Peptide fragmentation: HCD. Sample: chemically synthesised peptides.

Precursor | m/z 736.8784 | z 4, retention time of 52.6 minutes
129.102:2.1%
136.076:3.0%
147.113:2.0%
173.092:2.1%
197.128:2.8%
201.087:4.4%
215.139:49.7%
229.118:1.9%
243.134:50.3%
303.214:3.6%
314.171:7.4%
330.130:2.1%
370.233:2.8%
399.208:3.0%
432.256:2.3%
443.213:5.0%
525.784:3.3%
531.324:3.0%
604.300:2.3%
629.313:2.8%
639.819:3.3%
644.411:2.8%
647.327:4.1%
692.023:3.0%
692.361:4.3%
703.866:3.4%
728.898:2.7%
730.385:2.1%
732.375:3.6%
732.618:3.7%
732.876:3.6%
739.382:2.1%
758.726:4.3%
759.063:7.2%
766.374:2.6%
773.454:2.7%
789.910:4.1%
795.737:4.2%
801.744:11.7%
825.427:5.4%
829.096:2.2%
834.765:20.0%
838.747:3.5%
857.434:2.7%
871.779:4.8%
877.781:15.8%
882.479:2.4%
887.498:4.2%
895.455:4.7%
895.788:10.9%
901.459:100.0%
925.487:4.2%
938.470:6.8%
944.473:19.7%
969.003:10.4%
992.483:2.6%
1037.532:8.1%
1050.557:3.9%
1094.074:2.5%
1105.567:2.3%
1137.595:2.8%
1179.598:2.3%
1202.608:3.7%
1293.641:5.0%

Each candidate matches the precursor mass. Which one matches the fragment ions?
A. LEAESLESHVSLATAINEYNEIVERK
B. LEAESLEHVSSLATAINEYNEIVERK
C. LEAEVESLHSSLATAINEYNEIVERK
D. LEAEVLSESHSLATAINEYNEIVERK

Choose C, LEAEVESLHSSLATAINEYNEIVERK. Totals of matched b and y ions: 24 for A, 25 for B, 31 for C and 27 for D.

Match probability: 99%
Fragment matches: 129.102 is y_1-H2O, 136.076 is immonium Y, 147.113 is y_1, 173.092 is internal-AT, 201.087 is internal-EA, 215.139 is a_2, 229.118 is internal-EV, 243.134 is b_2, 303.214 is y_2, 314.171 is b_3, 330.130 is internal-EAE, 432.256 is y_3, 443.213 is b_4, 525.784 is y_8++, 531.324 is y_4, 644.411 is y_5, 647.327 is y_10++, 692.023 is y_18+++, 692.361 is y_18+++ iso1, 703.866 is y_11++, 730.385 is y_12-H2O++, 732.375 is precursor-H2O++++, 732.618 is precursor-NH3++++, 739.382 is y_12++, 758.726 is y_20+++, 759.063 is y_20+++ iso1, 773.454 is y_6, 789.910 is y_13++, 801.744 is y_21+++, 825.427 is y_14++, 834.765 is y_22+++, 877.781 is y_23+++, 887.498 is y_7, 901.459 is y_24+++, 925.487 is y_16++, 944.473 is y_25+++, 969.003 is y_17++, 1037.532 is y_18++, 1050.557 is y_8, 1094.074 is y_19++, 1137.595 is y_20++, 1179.598 is y_9, 1293.641 is y_10